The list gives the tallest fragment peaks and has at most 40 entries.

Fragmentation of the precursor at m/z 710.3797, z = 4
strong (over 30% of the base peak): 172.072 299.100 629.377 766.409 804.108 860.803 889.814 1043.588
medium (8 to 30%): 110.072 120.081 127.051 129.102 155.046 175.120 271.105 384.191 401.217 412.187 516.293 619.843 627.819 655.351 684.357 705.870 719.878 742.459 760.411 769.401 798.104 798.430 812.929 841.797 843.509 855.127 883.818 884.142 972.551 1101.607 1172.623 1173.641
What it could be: {"GNSGIIGFRELNGLTHEAETLLNNIR": "99%"}
Modifications: none
Molecular formula: C122H200N38O40
Calculated mass: 2837.4784 Da
Cleavages seen: 15 of 25
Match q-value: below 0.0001
Neutral mass: 2837.490 Da
Residues whose order the peaks leave open: G1-N2, G7-L14, N23-I25
Fragment matches: imm. H 110.07, imm. F 120.08, b2-NH3+ 155.05, b2+ 172.07, y1+ 175.12, b4-NH3+ 299.10, b5-NH3+ 412.19, y4+ 516.29, y5+ 629.38, y11++ 655.35, y12++ 705.87, y6+ 742.46, y20+++ 766.41, y21+++ 804.11, y22+++ 841.80, y7+ 843.51, y23+++ 860.80, y24+++ 889.81, y8+ 972.55, y9+ 1043.59, y10+ 1172.62

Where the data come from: The study's record names Nitratidesulfovibrio vulgaris str. Hildenborough and Methanococcus maripaludis S2. Recorded for this sample: material: whole cells; medium: CCMA medium, anaerobic, 37 °C; time: stationary phase. Enzyme used for proteolysis: trypsin. Fragment spectra were generated by HCD and measured on Orbitrap Exploris 480.